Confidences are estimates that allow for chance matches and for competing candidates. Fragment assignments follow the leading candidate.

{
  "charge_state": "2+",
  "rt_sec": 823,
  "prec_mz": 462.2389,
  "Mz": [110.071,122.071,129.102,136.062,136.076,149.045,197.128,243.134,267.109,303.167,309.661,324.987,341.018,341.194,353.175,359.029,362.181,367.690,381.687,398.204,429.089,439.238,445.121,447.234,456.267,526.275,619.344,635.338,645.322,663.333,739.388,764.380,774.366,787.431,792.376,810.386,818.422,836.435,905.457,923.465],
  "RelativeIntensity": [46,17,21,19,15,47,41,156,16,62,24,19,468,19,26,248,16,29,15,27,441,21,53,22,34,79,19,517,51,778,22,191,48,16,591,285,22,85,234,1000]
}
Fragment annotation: 398.204 [y3 +HEL] | 739.388 [y6 +RQG] | 836.435 [y7 +P] | 341.194 [b3 +SPR] | 526.275 [b5 +QG] | 663.333 [b6 +H] | 792.376 [b7 +E] | 243.134 [y2-H2O] | 818.422 [y7-H2O] | 645.322 [b6-H2O] | 774.366 [b7-H2O] | 635.338 [a6] | 764.380 [a7] | 923.465 [p] | 110.071 [imm(H)]
Best hit: SPRQGHEL 99%
Mods: none | Elemental formula: C38H62N14O13 | Backbone bonds with an ion: 6 of 7 | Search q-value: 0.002 | Neutral mass: 922.463 Da | Order not fixed by the main ion series: Q4-G5

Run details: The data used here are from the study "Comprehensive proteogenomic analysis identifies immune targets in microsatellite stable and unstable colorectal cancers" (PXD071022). This sample is of Homo sapiens origin. Sample details: material: primary tumor tissue (colon); clinical group: colorectal adenocarcinoma; extract: HLA class I peptides (W6/32 immunoprecipitation). The peptides under study were measured in the absence of a protease digestion step. Mass spectrometer used: Orbitrap Ascend.